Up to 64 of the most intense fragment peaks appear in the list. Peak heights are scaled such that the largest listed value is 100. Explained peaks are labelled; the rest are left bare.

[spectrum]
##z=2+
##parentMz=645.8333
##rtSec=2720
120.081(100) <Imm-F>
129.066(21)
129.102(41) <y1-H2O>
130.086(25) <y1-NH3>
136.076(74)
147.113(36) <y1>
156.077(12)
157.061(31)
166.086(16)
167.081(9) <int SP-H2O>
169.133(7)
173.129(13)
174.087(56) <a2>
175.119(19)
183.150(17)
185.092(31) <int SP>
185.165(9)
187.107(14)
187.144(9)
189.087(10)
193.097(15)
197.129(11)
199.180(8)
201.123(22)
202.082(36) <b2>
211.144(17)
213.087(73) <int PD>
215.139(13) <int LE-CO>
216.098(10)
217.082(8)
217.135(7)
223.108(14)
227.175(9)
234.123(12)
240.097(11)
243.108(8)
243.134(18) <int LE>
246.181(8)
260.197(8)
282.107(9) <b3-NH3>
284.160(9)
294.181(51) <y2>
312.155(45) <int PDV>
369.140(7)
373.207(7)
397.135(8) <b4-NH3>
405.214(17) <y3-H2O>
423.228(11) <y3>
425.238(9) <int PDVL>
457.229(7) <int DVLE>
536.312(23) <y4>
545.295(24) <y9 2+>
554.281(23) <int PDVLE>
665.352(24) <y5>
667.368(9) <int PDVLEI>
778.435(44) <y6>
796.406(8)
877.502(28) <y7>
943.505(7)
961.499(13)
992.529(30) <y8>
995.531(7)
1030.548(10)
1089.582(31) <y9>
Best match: NSPDVLEIEFK (0.99)
Chemical formula: C58H91N13O20; Theoretical neutral mass: 1289.6503 Da; Bond coverage: 9 of 10; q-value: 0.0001; Taxon: Mus musculus

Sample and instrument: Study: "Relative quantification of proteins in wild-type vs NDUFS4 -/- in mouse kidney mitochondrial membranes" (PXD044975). The origin of the sample is Mus musculus. Kidney mitochondrial membranes (20 µg) digested with trypsin in 0.5% deoxycholate for 48 h; deoxycholate removed by ethyl acetate extraction; nano C18 reverse-phase LC, 84 min gradient; Q Exactive Plus, HCD top-10 DDA, label-free. Sample conditions: material: kidney mitochondrial membranes; genotype: Ndufs4 knockout (-/-); health: Leigh syndrome model; time: age 4-5 weeks. Enzyme: trypsin. These are HCD spectra.